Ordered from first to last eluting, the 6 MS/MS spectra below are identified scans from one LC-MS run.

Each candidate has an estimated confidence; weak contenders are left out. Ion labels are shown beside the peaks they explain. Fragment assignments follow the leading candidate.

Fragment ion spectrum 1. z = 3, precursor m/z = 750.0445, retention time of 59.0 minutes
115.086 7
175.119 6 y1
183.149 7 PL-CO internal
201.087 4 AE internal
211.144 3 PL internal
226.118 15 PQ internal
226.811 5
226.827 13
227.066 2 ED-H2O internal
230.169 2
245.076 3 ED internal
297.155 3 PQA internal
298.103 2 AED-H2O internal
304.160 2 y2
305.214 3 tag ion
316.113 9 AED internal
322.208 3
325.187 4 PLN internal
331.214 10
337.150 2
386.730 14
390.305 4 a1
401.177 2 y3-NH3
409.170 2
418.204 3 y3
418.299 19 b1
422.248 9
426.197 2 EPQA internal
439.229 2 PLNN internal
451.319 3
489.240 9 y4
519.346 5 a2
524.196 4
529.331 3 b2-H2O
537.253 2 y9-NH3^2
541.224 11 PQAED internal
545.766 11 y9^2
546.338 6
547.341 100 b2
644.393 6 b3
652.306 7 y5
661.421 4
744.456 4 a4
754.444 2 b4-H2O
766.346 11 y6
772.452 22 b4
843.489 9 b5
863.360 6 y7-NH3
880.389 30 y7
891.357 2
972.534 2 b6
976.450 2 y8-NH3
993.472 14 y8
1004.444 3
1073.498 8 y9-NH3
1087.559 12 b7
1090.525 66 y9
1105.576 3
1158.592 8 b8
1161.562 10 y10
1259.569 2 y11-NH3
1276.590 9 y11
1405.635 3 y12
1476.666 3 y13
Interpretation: [+304.2071]-LEPQAEDAPLNNYANER - high
Chemical formula: C90[13C]7H151N25[15N]2O34 | Intensity explained: 83% | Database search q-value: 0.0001 | Measured neutral mass: 2247.112 Da | Residues the ladder does not order: none

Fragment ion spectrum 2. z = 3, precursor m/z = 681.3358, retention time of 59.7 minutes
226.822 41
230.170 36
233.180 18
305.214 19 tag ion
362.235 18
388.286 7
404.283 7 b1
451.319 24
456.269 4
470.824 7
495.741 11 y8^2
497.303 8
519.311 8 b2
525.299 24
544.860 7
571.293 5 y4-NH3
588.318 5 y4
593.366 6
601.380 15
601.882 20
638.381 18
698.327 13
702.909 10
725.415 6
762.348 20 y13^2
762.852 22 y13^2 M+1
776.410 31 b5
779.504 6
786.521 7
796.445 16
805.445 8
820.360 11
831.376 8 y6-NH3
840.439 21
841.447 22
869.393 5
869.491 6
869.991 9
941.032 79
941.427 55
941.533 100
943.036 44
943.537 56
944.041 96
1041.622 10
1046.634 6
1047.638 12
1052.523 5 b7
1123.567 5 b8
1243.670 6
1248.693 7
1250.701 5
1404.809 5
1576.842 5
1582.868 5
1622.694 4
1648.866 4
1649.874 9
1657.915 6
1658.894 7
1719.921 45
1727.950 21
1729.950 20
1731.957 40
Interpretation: [+304.2071]-VDEAGFEAAMEEQRR - fairly high
Chemical formula: C79[13C]7H137N23[15N]2O30S | Intensity explained: 12% | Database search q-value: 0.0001 | Measured neutral mass: 2040.986 Da | Residues the ladder does not order: E3-G5, F6-E7, A9-E11, E12-R15

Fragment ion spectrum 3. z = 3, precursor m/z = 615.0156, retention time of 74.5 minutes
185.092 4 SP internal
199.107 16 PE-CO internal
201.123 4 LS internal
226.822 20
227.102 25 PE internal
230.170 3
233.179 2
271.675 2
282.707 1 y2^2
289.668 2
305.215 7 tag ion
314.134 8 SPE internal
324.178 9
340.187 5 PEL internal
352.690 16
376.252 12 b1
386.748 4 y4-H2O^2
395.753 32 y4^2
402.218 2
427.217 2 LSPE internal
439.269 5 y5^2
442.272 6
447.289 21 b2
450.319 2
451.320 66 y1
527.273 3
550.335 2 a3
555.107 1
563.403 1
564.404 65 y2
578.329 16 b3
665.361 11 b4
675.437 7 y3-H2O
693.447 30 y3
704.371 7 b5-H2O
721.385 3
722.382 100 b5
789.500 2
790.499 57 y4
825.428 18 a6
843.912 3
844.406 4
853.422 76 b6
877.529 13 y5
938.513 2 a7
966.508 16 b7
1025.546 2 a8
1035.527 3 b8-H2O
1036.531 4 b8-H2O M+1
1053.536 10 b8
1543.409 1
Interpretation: [+304.2071]-AAMSGMLSPELK[+304.2071] - high
Chemical formula: C68[13C]14H141N15[15N]4O23S2 | Intensity explained: 89% | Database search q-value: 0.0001 | Measured neutral mass: 1842.025 Da | Residues the ladder does not order: none

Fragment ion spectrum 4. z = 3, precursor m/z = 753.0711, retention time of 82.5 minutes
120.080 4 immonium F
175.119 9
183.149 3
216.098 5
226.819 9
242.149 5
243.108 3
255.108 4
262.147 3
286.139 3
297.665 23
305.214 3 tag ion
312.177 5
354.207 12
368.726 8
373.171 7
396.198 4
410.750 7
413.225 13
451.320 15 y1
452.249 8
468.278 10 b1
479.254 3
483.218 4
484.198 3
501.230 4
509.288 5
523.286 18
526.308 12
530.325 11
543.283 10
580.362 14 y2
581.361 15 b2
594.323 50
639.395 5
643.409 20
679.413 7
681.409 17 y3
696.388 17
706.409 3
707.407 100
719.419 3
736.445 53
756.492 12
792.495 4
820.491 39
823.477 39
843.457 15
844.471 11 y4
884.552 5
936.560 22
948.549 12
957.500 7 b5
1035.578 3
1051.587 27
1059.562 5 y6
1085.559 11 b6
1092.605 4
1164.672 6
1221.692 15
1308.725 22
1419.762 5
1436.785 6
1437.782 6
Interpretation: [+304.2071]-YLNFDQLSQYTEK[+304.2071] - fairly high
Chemical formula: C91[13C]14H159N19[15N]4O31 | Intensity explained: 14% | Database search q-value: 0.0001 | Measured neutral mass: 2256.191 Da | Residues the ladder does not order: N3-D5, S8-Q9
Probably co-isolated: [+304.2071]-M[+15.9949]AALIQSGLDLSPIITHR (3+), giving 175.119 (y1) | 312.177 (y2) | 413.225 (y3) | 523.286 (b2) | 526.308 (y4) | 594.323 (b3) | 639.395 (y5) | 707.407 (b4) | 736.445 (y6) | 820.491 (b5) | 823.477 (y7) | 936.560 (y8) | 948.549 (b6) | 1035.578 (b7) | 1051.587 (y9) | 1092.605 (b8) | 1164.672 (y10) | 1221.692 (y11) | 1308.725 (y12) | 1436.785 (y13)

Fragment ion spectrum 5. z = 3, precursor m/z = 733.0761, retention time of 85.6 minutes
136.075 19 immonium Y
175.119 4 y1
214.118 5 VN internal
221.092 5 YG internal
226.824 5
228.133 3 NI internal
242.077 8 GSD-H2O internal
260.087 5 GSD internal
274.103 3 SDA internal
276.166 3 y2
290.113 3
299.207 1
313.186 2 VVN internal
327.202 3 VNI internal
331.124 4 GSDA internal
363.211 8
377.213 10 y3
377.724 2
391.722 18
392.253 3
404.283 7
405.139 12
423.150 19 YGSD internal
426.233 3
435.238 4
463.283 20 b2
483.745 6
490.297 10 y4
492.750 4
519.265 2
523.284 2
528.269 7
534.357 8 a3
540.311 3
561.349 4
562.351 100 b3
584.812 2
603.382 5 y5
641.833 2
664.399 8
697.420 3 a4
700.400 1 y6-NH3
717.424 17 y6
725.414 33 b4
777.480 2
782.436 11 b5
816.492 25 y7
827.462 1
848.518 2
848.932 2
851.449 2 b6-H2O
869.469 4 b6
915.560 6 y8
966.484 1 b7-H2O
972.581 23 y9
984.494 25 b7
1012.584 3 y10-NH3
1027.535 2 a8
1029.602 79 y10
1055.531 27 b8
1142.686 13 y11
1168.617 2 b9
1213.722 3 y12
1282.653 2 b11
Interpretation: [+304.2071]-SAVYGSDAIGGVVNIITTR - high
Chemical formula: C90[13C]7H162N24[15N]2O31 | Intensity explained: 82% | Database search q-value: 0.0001 | Measured neutral mass: 2196.206 Da | Residues the ladder does not order: S1-A2

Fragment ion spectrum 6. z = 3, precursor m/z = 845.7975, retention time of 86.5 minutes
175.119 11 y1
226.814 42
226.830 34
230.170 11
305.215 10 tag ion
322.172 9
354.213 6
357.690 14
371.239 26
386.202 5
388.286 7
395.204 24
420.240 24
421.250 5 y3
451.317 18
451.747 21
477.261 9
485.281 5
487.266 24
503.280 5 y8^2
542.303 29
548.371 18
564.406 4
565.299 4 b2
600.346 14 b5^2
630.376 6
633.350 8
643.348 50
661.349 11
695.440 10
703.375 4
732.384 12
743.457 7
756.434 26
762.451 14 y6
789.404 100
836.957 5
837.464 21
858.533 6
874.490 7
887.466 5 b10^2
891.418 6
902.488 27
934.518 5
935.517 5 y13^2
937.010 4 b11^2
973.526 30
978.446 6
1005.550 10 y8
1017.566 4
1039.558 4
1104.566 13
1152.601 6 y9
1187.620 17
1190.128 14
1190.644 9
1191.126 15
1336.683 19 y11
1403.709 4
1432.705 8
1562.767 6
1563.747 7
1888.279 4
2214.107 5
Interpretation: [+304.2071]-METTK[+304.2071]PSFQDVLEFVR - fairly high
Chemical formula: C102[13C]14H185N23[15N]4O33S | Intensity explained: 13% | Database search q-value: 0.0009 | Measured neutral mass: 2534.371 Da | Residues the ladder does not order: M1-E2, T4-K5, P6-S7, Q9-D10, L12-E13, F14-V15

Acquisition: Digested with trypsin. The instrument was Orbitrap Fusion Lumos.